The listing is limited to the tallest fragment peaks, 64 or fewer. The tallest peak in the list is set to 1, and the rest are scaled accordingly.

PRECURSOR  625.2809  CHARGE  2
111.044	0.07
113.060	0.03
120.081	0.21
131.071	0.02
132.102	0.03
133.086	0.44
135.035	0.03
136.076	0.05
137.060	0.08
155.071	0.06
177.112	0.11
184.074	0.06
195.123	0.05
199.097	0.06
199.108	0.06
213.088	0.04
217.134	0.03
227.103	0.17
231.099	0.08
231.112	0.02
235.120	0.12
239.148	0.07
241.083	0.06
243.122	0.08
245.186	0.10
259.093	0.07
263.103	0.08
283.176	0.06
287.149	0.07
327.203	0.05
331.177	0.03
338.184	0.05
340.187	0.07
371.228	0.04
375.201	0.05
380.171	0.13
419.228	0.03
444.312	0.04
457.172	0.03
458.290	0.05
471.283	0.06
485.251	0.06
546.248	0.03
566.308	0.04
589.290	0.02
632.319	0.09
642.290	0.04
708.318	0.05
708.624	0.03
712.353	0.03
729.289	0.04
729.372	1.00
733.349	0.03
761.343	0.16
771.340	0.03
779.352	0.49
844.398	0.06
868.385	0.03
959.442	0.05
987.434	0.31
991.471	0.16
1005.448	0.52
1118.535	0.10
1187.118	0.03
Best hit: EEFDPFFRY
How sure: 99%
Alternatives: none
Precursor mass error: +1.7 ppm | Share of listed intensity explained: 30% | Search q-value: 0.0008 | Protein match: F-box/LRR-repeat protein 3 (FBXL3, Q9UKT7) | Location: 298-306 | Organism: Homo sapiens | Precursor neutral mass: 1248.547 Da | Residues whose order the peaks leave open: R8-Y9
Fragment annotation: 120.081 imm F, 136.076 imm Y, 231.099 a2, 241.083 b2-H2O, 259.093 b2, 338.184 y2, 485.251 y3, 632.319 y4, 712.353 y5-NH3, 729.372 y5, 844.398 y6, 991.471 y7
Probably co-isolated: HPYFYAPELL, 2+, precursor 625.32. Ions: 132.102 y1, 235.120 b2, 245.186 y2, 471.283 y4, 708.318 b5, 779.352 b6, 1005.448 b8, 1118.535 b9

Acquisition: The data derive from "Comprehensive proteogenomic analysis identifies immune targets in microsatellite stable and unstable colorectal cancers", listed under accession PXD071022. Taxon: Homo sapiens. No protease digestion was performed before the peptides were measured. The instrument used was Orbitrap Ascend.